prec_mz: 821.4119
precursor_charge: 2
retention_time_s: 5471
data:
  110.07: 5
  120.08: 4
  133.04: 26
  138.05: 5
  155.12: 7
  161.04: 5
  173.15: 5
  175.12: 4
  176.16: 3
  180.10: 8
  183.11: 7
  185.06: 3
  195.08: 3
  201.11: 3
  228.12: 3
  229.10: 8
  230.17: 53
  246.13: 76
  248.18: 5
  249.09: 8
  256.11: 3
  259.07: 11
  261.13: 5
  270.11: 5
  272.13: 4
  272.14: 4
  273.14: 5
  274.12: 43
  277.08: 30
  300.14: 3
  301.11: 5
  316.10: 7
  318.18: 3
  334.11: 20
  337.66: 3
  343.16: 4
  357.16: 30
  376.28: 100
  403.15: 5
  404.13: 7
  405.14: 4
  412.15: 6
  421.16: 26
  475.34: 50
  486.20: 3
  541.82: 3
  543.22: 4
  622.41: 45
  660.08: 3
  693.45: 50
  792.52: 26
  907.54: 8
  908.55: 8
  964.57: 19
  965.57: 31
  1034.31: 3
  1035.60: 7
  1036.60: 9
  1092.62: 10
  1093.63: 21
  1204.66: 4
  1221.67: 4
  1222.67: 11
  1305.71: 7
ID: C(+57.02)LM(+15.99)EGAGDVAFVK(+229.16)
Confidence: 0.99
Alternative assignments: -
Modifications: carbamidomethylation on C1, oxidation on M3 and a TMT 6/10/11-plex tag on K13 | Monoisotopic mass: 1640.8105 Da | Precursor mass error: -0.8 ppm | Bond coverage: 11 of 12 | Organism: Bos taurus | Neutral mass: 1640.809 Da
Ion assignments:
376.28  y1
475.34  y2
622.41  y3
693.45  y4
792.52  y5
907.54  y6
964.57  y7
1035.60  y8
1092.62  y9
1221.67  y10
274.12  b2
421.16  b3
256.11  b2-H2O
357.16  b3-CH4SO
403.15  b3-H2O
486.20  b4-CH4SO
543.22  b5-CH4SO
133.04  a1
246.13  a2
249.09  internal M(+15.99)E-CO
259.07  internal M(+15.99)E-H2O
261.13  internal LM(+15.99)
272.13  internal GDV
277.08  internal M(+15.99)E
301.11  internal GAGD
316.10  internal M(+15.99)EG-H2O
318.18  internal VAF
334.11  internal M(+15.99)EG
343.16  internal AGDV
405.14  internal M(+15.99)EGA
120.08  imm(F)
230.17  cleaved tag
908.55  y6 isotope
1036.60  y8 isotope

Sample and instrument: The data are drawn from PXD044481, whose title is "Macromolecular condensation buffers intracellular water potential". Species of origin: Mus musculus. Primary mouse lung fibroblasts were adapted for two weeks to different temperatures and medium osmolarities to study proteome and phosphoproteome adaptation to changes in water potential. Ten samples (five conditions in duplicate) were TMT-labelled, pooled and fractionated. Proteins were proteolysed with trypsin. Acquisition: HCD on Q Exactive.